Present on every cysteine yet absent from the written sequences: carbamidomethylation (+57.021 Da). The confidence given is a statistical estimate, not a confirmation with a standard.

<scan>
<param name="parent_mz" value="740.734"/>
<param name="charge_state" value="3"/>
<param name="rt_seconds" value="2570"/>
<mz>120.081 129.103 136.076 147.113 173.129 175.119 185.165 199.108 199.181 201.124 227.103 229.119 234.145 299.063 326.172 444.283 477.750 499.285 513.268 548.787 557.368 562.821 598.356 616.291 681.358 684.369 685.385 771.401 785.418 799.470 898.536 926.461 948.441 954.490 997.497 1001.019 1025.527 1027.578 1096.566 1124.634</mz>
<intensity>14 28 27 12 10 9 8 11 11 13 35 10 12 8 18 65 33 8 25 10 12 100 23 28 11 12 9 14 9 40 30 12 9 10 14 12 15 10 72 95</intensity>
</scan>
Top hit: VGDKVVSGPDAAPEVGNALPLSK
Estimated probability: 0.99
Mods: none
Theoretical neutral mass: 2219.1798 Da
Matched intensity: 78%
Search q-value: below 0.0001
Assignments:
| m/z | ion |
|---|---|
| 129.103 | a2+ |
| 147.113 | y1+ |
| 173.129 | int. LS-CO |
| 199.108 | int. PE-CO |
| 201.124 | int. LS |
| 227.103 | int. PE |
| 229.119 | int. EV |
| 234.145 | y2+ |
| 326.172 | int. PEV |
| 444.283 | y4+ |
| 477.750 | b10++ |
| 499.285 | b5+ |
| 513.268 | b11++ |
| 548.787 | b12++ |
| 557.368 | y5+ |
| 562.821 | y11++ |
| 598.356 | b6+ |
| 685.385 | b7+ |
| 799.470 | y8+ |
| 898.536 | y9+ |
| 954.490 | b10+ |
| 1025.527 | b11+ |
| 1027.578 | y10+ |
| 1096.566 | b12+ |
| 1124.634 | y11+ |

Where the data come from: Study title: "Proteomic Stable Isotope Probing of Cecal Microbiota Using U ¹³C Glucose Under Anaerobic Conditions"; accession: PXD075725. The sample: organism: mouse cecal microbiota; treatment: 100% U-13C glucose labelling; medium: deoxygenated M9 medium with 0.3 g/L sodium thioglycolate; setting: anaerobic incubation. Digestion was done with trypsin. Fragmentation was carried out by HCD, with Orbitrap Fusion Lumos as the instrument.